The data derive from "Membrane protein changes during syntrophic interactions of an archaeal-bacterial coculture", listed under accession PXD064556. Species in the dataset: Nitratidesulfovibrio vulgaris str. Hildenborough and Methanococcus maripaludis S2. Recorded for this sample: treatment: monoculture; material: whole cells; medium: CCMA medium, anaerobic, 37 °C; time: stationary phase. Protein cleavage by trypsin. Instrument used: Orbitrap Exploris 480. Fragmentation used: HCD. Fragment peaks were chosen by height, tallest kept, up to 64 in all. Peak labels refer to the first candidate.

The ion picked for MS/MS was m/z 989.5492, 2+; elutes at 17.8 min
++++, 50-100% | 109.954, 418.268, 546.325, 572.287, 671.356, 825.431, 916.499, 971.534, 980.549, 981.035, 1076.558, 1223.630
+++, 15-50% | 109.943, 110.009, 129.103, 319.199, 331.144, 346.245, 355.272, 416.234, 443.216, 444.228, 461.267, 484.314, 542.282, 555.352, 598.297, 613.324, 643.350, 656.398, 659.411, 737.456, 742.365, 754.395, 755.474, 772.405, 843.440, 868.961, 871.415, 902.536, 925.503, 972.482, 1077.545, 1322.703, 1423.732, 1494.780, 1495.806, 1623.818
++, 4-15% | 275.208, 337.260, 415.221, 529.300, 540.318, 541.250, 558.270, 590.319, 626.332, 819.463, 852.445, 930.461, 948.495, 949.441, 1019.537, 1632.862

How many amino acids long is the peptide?
Peptide length = 18 residues.

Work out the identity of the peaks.
275.208: y2, 346.245: y3, 461.267: y4, 590.319: y5, 819.463: y7, 948.495: y8, 1019.537: y9, 1076.558: y10, 1223.630: y11, 1322.703: y12, 1423.732: y13, 1494.780: y14, 1623.818: y15, 868.961: y16++, 925.503: y17++, 355.272: b3, 484.314: b4, 555.352: b5, 656.398: b6, 755.474: b7, 902.536: b8, 1632.862: b15, 852.445: b16++, 916.499: b17++, 129.103: y1-H2O, 337.260: b3-H2O, 737.456: b7-H2O, 843.440: b16-H2O++, 980.549: p-H2O++, 981.035: p-NH3++, 415.221: internal IEAT

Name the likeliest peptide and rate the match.
- KLIEATVFGAETKEDAKK - almost certain